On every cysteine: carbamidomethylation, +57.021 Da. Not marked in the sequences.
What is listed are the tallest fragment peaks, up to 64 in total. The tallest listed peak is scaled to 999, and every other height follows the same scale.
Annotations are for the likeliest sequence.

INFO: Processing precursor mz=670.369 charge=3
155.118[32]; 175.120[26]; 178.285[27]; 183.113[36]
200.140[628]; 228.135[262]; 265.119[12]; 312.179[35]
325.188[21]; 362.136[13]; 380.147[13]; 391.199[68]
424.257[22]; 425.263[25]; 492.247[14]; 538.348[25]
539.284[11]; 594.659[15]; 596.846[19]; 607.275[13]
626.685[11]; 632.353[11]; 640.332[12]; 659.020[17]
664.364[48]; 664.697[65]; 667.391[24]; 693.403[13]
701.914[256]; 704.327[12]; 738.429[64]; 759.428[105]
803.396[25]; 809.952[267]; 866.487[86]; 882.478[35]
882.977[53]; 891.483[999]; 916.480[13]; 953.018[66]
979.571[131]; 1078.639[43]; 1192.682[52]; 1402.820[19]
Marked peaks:
ion	m/z
y1+ +R	175.120
y2+ +H	312.179
y3+ +L	425.263
y4+ +L	538.348
y5+ +E	667.391
y6+ +A	738.429
y7+ +Q	866.487
y8+ +L	979.571
y9+ +V	1078.639
y10+ +N	1192.682
y10++	596.846
y12+ +PL	1402.820
y12++	701.914
y13++ +D	759.428
y14++ +T	809.952
y15++ +Y	891.483
y15+++	594.659
y16+++ +I	632.353
b2+ +NI	228.135
b3+ +Y	391.199
b4+ +T	492.247
b5+ +D	607.275
b6+ +P	704.327
y12-NH3++	693.403
y15-H2O++	882.478
y15-NH3++	882.977
a2+	200.140
p-H2O+++	664.364
p-NH3+++	664.697
int. YT	265.119
int. PLN	325.188
int. YTD-H2O	362.136
int. YTD	380.147
int. PLNV	424.257
Suggested sequence: NIYTDPLNVLQAELLHR [99%]
PTMs: none
Molecular formula: C90H145N25O27
Calculated mass: 2008.0742 Da
Bonds covered: 16 of 16
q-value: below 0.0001
Taxon: Escherichia coli
Measured neutral mass: 2008.085 Da
Order not shown by the fragments: none

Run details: The sample was prepared from Escherichia coli. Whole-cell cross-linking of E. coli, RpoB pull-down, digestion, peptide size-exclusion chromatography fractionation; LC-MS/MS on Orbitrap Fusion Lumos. Recorded for this sample: fraction: peptide SEC fraction 10. Protease used: trypsin. The mass spectrometer used was Orbitrap Fusion Lumos, with HCD as the fragmentation method.